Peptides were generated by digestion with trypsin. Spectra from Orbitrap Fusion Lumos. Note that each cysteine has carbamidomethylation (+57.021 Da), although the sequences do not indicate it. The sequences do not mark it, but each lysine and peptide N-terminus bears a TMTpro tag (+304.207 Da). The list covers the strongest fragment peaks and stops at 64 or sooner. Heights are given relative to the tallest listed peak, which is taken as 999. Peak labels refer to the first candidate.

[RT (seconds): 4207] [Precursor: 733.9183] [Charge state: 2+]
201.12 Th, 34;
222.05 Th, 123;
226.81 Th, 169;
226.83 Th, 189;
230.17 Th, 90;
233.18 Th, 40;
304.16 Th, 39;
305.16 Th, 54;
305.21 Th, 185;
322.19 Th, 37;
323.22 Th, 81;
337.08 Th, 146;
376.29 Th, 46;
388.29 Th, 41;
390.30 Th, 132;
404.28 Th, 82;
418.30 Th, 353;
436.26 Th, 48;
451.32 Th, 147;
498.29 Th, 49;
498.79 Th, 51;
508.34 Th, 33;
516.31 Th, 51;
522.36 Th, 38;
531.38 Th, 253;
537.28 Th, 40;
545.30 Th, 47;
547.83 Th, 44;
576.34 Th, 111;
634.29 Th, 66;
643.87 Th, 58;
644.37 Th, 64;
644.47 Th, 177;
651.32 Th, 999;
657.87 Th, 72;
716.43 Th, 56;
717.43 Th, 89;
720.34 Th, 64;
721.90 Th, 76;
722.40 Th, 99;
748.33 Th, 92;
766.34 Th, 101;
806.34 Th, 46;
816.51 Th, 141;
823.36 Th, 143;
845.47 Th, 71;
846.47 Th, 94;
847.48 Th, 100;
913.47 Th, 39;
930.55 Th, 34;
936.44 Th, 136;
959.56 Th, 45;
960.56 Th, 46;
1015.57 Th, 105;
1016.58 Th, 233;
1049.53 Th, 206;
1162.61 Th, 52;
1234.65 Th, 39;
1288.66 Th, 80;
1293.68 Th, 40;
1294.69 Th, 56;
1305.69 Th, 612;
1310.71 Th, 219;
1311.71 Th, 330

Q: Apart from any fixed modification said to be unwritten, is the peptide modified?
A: No, none.

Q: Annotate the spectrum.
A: y(2)+ (322.19), y(4)+ (537.28), y(5)+ (651.32), y(6)+ (766.34), y(7)+ (823.36), y(8)+ (936.44), y(9)+ (1049.53), b(1)+ (418.30), b(2)+ (531.38), b(3)+ (644.47), b(5)+ (816.51), b(6)+ (930.55), y(2)-NH3+ (305.16), y(5)-NH3+ (634.29), y(6)-H2O+ (748.33), y(7)-NH3+ (806.34), a(1)+ (390.30), intact tag (305.21)

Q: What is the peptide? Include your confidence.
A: LIIGDNNTFR
ID confidence: 0.99

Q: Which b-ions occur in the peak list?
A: b1, b2, b3, b5 and b6.

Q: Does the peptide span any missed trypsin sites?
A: Zero missed sites.

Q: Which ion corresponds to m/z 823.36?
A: The peak at m/z 823.36 belongs to y(7)+, i.e. the last 7 residues (GDNNTFR), charge 1+.

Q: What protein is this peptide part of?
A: Acyl-[acyl-carrier-protein]--UDP-N-acetylglucosamine O-acyltransferase (AZI86_12270, A0A150WMM1), residues 85 to 94.